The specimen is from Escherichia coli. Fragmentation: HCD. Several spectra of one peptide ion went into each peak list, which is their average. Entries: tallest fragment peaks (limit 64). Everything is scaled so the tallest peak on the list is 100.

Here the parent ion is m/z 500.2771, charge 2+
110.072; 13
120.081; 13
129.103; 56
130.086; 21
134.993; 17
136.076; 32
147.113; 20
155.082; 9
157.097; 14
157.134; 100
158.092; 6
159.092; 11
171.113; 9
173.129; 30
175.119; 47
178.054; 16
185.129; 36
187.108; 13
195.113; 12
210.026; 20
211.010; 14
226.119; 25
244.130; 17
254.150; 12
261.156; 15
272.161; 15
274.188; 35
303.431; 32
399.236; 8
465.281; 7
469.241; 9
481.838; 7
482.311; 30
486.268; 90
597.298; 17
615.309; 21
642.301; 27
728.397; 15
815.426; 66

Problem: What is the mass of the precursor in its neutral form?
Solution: 998.540 Da, which is the difference m/z − 1.00728 multiplied by 2.

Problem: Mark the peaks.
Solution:
mz,ion
147.113,y1
261.156,y2
486.268,y4
615.309,y5
728.397,y6
815.426,y7
185.129,b2
272.161,b3
129.103,y1-18
130.086,y1-17
244.130,y2-17
469.241,y4-17
597.298,y5-18
254.150,b3-18
157.134,a2
226.119,internal PQ

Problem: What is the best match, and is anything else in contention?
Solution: ALSLEPQNK [99%]